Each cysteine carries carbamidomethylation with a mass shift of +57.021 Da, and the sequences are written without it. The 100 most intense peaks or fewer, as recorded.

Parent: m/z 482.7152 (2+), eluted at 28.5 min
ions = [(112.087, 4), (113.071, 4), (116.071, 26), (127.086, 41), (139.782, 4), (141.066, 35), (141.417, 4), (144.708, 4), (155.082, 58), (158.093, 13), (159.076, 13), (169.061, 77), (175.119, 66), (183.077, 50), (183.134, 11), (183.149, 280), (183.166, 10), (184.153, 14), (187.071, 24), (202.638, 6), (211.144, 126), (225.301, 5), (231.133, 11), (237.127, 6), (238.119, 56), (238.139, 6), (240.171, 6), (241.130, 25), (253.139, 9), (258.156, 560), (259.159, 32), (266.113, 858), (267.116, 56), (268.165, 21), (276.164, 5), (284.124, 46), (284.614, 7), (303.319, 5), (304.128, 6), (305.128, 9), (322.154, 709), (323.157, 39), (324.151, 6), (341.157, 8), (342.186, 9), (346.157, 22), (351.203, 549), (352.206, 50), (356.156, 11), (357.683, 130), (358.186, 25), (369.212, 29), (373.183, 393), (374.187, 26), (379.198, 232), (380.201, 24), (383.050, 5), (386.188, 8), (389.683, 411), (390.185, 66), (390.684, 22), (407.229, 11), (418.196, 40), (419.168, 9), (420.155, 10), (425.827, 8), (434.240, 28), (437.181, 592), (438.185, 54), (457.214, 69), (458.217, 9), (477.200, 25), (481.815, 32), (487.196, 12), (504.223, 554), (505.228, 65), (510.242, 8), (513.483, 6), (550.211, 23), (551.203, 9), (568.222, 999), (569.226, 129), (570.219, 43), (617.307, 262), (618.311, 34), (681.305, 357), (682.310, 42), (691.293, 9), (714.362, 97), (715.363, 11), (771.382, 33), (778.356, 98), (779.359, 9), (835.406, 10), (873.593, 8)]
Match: EGPLMDM(+15.99)R, 99%
Mods: oxidation on M7 | Formula: C38H65N11O14S2 | Theoretical neutral mass: 963.4154 Da | Error: +0.5 ppm | Intensity explained: 87% | Source protein: WD repeat-containing protein 55 (WDR55, Q9H6Y2) | Location: 158-165 | Species: Homo sapiens | Order taken from the database: none
Labelled peaks:
568.222	y4
266.113	b3-H2O
322.154	y2
437.181	y3
258.156	y2-CH4SO
504.223	y4-CH4SO
389.683	y6++
373.183	y3-CH4SO
681.305	y5
183.149	int PL-CO
617.307	y5-CH4SO
379.198	b4-H2O
357.683	y6-CH4SO++
569.226	y4 isotope
211.144	int PL
778.356	y6
714.362	y6-CH4SO
169.061	b2-H2O
457.214	int PLMD
390.185	y6++ isotope
175.119	y1
505.228	y4-CH4SO isotope
155.082	int GP
267.116	b3-H2O isotope
438.185	y3 isotope
284.124	b3
682.310	y5 isotope
127.086	int GP-CO
418.196	y7++
323.157	y2 isotope
618.311	y5-CH4SO isotope
771.382	y7-CH4SO
259.159	y2-CH4SO isotope
374.187	y3-CH4SO isotope
358.186	y6-CH4SO++ isotope
187.071	b2
380.201	b4-H2O isotope
550.211	y4-H2O
390.684	y6++ 2nd isotope
268.165	int GPL
184.153	int PL-CO isotope
158.093	y1-NH3
159.076	a2
715.363	y6-CH4SO isotope
420.155	y3-NH3
779.359	y6 isotope
342.186	int PLM
305.128	y2-NH3
419.168	y3-H2O
458.217	int PLMD isotope
510.242	b5-H2O
341.157	y5++
284.614	y4++
112.087	immonium R-NH3

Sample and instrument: This sample is of Homo sapiens origin. Proteins were cut into peptides with trypsin. Fragmentation was carried out by HCD.